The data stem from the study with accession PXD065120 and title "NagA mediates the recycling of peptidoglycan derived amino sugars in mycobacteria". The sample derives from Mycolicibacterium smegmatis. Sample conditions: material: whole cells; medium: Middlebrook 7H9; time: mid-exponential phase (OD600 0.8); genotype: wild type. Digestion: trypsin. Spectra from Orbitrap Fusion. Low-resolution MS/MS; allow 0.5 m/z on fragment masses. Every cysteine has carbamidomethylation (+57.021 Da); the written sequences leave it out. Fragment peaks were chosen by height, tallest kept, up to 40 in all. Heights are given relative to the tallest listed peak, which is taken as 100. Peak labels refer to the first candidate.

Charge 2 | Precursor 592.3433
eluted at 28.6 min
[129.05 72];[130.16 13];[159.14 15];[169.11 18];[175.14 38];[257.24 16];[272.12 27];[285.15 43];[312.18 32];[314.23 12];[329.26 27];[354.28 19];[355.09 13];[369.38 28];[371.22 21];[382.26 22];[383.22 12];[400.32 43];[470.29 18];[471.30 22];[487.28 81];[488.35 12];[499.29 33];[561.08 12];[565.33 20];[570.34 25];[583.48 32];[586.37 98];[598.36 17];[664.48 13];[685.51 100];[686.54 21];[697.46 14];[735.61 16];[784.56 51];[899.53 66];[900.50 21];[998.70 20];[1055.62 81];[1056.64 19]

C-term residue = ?
Arginine, written R.

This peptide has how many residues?
Number of residues: 12.

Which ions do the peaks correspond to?
175.14 (y1 +R) | 329.26 (y3 +PG) | 487.28 (y5 +GT) | 586.37 (y6 +V) | 685.51 (y7 +V) | 784.56 (y8 +V) | 899.53 (y9 +D) | 998.70 (y10 +V) | 1055.62 (y11 +G) | 285.15 (b3 +KGV) | 400.32 (b4 +D) | 499.29 (b5 +V) | 598.36 (b6 +V) | 697.46 (b7 +V) | 312.18 (y3-NH3) | 470.29 (y5-NH3) | 169.11 (b2-NH3) | 382.26 (b4-H2O) | 257.24 (a3) | 471.30 (a5) | 583.48 (parent-H2O^2+) | 488.35 (y5 M+1) | 686.54 (y7 M+1) | 900.50 (y9 M+1) | 1056.64 (y11 M+1)

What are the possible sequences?
KGVDVVVGTPGR
Chance of being right: 99%

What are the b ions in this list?
b3, b4, b5, b6 and b7.

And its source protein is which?
RNA helicase (rhlE, I7G5C3), residues 146 to 157 (other genes whose proteins hold it: 1).

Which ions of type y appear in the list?
y1, y3, y5, y6, y7, y8, y9, y10 and y11.

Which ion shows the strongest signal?
The peak at m/z 685.51 is y7: the last 7 residues (VVGTPGR), charge 1+.